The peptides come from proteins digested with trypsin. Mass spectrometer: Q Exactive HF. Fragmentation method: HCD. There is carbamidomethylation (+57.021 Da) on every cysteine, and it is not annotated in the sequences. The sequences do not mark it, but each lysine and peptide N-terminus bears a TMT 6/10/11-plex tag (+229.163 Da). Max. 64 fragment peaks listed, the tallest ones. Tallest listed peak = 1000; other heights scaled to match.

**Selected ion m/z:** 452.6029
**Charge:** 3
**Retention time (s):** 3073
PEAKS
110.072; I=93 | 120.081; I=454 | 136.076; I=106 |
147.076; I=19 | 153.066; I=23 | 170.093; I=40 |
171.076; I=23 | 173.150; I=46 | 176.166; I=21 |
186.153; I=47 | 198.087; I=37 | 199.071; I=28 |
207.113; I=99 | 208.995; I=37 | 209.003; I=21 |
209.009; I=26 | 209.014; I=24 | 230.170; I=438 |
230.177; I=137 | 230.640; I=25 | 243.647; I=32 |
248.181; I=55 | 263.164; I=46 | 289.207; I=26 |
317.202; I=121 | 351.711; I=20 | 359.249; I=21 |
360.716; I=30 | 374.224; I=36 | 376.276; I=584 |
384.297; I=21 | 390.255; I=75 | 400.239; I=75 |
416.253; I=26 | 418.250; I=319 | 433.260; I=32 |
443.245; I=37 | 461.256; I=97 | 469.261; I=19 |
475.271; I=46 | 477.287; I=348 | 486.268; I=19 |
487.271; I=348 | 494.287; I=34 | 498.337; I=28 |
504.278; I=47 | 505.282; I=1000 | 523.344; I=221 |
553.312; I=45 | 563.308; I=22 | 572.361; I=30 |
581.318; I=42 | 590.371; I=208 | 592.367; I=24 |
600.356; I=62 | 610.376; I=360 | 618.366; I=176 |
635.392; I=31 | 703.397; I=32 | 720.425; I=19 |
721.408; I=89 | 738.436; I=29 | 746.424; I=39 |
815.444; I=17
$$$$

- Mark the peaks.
  376.28  y1
523.34  y2
610.38  y3
738.44  y4
317.20  b1
418.25  b2
505.28  b3
618.37  b4
746.42  b5
359.25  y1-NH3
592.37  y3-H2O
720.43  y4-H2O
721.41  y4-NH3
360.72  y4-H2O 2+
400.24  b2-H2O
487.27  b3-H2O
600.36  b4-H2O
815.44  b6-H2O
289.21  a1
390.26  a2
477.29  a3
590.37  a4
120.08  imm F
230.17  whole tag

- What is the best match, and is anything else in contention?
  STSIQSFK
How sure: 99%